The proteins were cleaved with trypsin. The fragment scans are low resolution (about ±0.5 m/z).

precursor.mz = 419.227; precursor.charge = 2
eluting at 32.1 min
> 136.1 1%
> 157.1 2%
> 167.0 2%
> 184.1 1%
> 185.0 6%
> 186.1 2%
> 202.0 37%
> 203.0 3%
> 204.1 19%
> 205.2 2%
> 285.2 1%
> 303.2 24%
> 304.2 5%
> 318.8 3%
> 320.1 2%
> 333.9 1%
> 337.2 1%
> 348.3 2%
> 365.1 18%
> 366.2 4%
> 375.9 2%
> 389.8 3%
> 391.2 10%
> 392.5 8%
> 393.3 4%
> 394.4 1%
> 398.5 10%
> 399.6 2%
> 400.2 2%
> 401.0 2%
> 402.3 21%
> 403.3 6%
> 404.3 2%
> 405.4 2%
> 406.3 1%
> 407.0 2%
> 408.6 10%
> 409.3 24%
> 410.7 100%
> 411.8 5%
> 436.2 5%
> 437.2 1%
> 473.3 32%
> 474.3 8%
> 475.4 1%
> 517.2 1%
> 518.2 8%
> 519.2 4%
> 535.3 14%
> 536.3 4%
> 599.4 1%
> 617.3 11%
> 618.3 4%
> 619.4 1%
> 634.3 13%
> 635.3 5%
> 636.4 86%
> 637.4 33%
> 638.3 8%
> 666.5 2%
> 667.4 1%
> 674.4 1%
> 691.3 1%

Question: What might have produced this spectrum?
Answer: SNYAVVGK
Assignment confidence: almost certain, 99%

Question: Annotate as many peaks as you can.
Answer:
- 185.0: b2-NH3
- 202.0: b2
- 204.1: y2
- 303.2: y3
- 318.8: y6++
- 365.1: b3
- 366.2: b3 iso1
- 375.9: y7++
- 402.3: y4
- 403.3: y4 iso1
- 436.2: b4
- 437.2: b4 iso1
- 473.3: y5
- 474.3: y5 iso1
- 518.2: b5-NH3
- 535.3: b5
- 536.3: b5 iso1
- 617.3: b6-NH3
- 634.3: b6
- 635.3: b6 iso1
- 636.4: y6
- 637.4: y6 iso1